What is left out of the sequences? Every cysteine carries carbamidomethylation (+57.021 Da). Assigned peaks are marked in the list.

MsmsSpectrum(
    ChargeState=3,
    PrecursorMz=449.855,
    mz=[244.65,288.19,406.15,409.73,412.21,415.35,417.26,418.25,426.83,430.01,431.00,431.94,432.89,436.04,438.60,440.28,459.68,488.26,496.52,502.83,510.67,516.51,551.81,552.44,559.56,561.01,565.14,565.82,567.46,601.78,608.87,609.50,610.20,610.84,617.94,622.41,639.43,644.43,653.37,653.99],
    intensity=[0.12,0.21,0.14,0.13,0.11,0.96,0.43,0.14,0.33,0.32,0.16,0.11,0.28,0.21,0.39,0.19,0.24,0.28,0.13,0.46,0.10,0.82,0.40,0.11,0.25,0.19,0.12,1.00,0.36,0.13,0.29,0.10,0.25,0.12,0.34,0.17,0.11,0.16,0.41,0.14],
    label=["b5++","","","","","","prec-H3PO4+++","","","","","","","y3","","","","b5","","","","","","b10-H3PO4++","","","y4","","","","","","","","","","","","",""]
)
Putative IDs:
1. DASTIS(ph)KECEK	moderate, 75%
2. DAS(ph)TISKECEK	very weak, 10%
3. DAST(ph)ISKECEK	very weak, 10%
The site of the modification is ambiguous.
Protein match: Microtubule-actin cross-linking factor 1, isoforms 6/7 (Macf1, Q69ZZ9) | Residues: 558-568 | Taxon: Mus musculus

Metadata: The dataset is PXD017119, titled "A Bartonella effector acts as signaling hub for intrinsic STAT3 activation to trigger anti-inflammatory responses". organism=Mus musculus. The sample: strain: JAWS II; extract: TiO2 phosphopeptide enrichment. Data were collected on LTQ Orbitrap Elite. Fragment tolerance: 0.5 m/z.